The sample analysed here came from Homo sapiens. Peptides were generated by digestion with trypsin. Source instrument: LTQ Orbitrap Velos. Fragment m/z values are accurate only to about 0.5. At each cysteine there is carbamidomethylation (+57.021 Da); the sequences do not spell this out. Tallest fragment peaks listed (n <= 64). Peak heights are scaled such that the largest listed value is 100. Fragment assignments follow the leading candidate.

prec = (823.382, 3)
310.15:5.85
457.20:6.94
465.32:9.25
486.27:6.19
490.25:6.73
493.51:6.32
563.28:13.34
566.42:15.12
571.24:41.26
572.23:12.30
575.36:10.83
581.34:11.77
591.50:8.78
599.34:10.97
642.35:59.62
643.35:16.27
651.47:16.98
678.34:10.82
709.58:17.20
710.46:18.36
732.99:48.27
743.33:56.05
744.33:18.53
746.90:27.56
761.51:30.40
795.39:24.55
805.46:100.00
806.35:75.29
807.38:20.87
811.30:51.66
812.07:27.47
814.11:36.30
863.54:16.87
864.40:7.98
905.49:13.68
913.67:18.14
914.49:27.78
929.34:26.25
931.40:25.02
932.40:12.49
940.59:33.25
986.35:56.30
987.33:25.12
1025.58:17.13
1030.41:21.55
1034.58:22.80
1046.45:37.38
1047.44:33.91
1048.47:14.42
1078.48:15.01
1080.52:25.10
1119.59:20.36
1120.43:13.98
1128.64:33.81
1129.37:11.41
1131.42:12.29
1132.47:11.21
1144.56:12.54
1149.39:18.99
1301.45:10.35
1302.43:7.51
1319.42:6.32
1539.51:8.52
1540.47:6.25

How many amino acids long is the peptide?
Length: 21 residues.

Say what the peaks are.
ion	m/z
y_2	310.15
y_3	457.20
y_4	571.24
y_5	642.35
y_6	743.33
y_7	929.34
y_7²⁺	465.32
y_8	986.35
y_8²⁺	493.51
y_9	1149.39
y_9²⁺	575.36
y_17²⁺	1034.58
y_19²⁺	1128.64
b_8	931.40
b_9	1030.41
b_10²⁺	566.42
b_14	1539.51
b_15²⁺	863.54
b_20²⁺	1144.56
y_17-H2O²⁺	1025.58
y_19-H2O²⁺	1119.59
b_12-H2O²⁺	651.47
b_13-H2O²⁺	732.99
b_14-H2O²⁺	761.51
b_17-H2O²⁺	940.59
b_10 or y_9-H2O	1131.42
y_4+i	572.23
y_5+i	643.35
y_6+i	744.33
b_8+i	932.40
y_8+i	987.33
b_14+i	1540.47

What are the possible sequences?
LVTSPCCIVTSTYGWTANM[Oxidation]ER[Label:13C(6)]
Confidence: high, 99%
Other candidates: none found